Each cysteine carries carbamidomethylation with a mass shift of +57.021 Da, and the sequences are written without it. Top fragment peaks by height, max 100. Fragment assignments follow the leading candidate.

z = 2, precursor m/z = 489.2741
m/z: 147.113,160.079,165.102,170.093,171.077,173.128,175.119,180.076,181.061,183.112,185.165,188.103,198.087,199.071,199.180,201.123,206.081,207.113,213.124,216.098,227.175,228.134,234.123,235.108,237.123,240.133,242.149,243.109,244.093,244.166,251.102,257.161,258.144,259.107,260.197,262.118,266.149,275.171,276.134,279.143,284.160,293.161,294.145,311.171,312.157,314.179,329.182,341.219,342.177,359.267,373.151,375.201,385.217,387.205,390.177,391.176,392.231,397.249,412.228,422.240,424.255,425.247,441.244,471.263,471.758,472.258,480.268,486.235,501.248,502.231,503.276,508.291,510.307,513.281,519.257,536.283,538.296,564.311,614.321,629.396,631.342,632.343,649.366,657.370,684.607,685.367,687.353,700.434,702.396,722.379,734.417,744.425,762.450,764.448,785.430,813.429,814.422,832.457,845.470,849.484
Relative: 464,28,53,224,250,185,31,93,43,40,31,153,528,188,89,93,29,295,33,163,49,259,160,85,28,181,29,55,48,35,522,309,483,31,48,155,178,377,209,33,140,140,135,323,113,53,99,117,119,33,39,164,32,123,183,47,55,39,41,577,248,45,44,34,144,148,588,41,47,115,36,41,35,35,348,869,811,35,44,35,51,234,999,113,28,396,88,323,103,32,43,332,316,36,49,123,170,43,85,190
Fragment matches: y1 (147.11) | y2 (275.17) | y3 (422.24) | y4 (536.28) | y5 (649.37) | y6 (762.45) | y7 (849.48) | y7(2+) (425.25) | b2 (216.10) | b3 (329.18) | y2-H2O (257.16) | y2-NH3 (258.14) | y4-NH3 (519.26) | y5-NH3 (632.34) | y7-NH3 (832.46) | b2-H2O (198.09) | b2-NH3 (199.07) | b3-H2O (311.17) | b3-NH3 (312.16) | b4-H2O (424.26) | b5-H2O (538.30) | b6-H2O (685.37) | b7-H2O (813.43) | a2 (188.10) | p-H2O(2+) (480.27) | int. SI-CO (173.13) | int. SI-H2O (183.11) | int. IL-CO (199.18) | int. SI (201.12) | int. IL (227.18) | int. LN (228.13) | int. NF-CO (234.12) | int. NF (262.12) | int. FQ (276.13) | int. ILN (341.22) | int. LNF (375.20) | int. NFQ (390.18)
Match: QSILNFQK (confidence 99%)
Modifications: none
Formula: C44H72N12O13
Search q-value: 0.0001
From protein: Uncharacterized protein (Bd0635, Q6MQ49)
Position in protein: 156-163
Organism: Bdellovibrio bacteriovorus
Order not shown by the fragments: none

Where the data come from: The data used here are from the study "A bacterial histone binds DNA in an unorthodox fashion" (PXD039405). Proteins were proteolysed with trypsin. Acquired with HCD fragmentation.